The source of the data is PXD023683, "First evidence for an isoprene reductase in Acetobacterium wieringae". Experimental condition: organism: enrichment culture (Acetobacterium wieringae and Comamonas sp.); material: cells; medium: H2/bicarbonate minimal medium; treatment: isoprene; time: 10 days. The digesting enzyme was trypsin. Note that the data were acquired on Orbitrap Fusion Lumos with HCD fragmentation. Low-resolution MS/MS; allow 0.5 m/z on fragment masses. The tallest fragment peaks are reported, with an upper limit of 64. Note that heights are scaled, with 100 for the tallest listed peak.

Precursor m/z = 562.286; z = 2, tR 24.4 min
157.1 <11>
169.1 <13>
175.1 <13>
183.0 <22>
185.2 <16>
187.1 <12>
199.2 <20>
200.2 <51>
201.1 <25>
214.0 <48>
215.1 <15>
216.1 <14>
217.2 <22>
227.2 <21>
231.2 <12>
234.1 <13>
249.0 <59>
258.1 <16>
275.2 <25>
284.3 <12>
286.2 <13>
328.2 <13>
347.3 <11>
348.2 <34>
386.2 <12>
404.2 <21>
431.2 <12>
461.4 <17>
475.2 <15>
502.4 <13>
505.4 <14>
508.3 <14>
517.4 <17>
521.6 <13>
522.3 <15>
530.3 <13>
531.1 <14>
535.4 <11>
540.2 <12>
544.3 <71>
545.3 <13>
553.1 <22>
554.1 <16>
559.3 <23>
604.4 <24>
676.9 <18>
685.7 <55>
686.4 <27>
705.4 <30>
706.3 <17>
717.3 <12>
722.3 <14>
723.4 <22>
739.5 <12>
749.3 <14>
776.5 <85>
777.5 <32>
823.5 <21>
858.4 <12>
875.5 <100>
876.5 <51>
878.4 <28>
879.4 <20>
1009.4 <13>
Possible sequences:
1. TM[Oxidation]VATSIEQK: 0.99
Modified residues: oxidation on M2; Elemental formula: C46H82N12O18S; Intensity explained: 37%; Neutral mass: 1122.557 Da
Fragment assignments: {"275.2": "y2", "404.2": "y3", "517.4": "y4", "604.4": "y5", "705.4": "y6", "776.5": "y7", "875.5": "y8", "249.0": "b2", "348.2": "b3", "258.1": "y2-NH3", "386.2": "y3-H2O", "858.4": "y8-NH3", "231.2": "b2-H2O", "706.3": "y6 13C", "777.5": "y7 13C", "876.5": "y8 13C"}